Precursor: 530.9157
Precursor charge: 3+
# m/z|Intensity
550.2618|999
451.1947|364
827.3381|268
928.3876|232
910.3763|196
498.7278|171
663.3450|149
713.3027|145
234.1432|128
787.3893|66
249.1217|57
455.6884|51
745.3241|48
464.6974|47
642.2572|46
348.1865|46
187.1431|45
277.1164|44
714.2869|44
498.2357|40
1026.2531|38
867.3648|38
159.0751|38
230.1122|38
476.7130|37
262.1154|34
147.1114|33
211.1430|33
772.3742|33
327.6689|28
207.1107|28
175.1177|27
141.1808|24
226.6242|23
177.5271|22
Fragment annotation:
147.1114: y1 +K
234.1432: y2 +S
348.1865: y3 +N
451.1947: y4 +C
550.2618: y5 +V
663.3450: y6 +I
262.1154: b2 +FN
642.2572: b6
713.3027: b7 +A
827.3381: b8 +N
928.3876: b9 +T
464.6974: b9²⁺
910.3763: b9-H2O
455.6884: b9-H2O²⁺
Suggested sequence: FNAHGDANTIVCNSK
Match confidence: high
Other candidates: none close
Theoretical neutral mass: 1589.7256 Da
Mass error: -0.2 ppm
Share of listed intensity explained: 75%
Bonds covered: 10 of 14
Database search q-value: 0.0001
Protein: Galectin-1 (LGALS1, P09382)
Position in protein: 50-64
Measured neutral mass: 1589.725 Da
Order not shown by the fragments: F1-N2, A3-D6

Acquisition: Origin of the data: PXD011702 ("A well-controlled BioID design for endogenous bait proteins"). Material from Homo sapiens was analysed. Peptides were generated by digestion with trypsin. Instrument used: Q Exactive. Charge deconvolution was applied to those fragments whose charge was readable.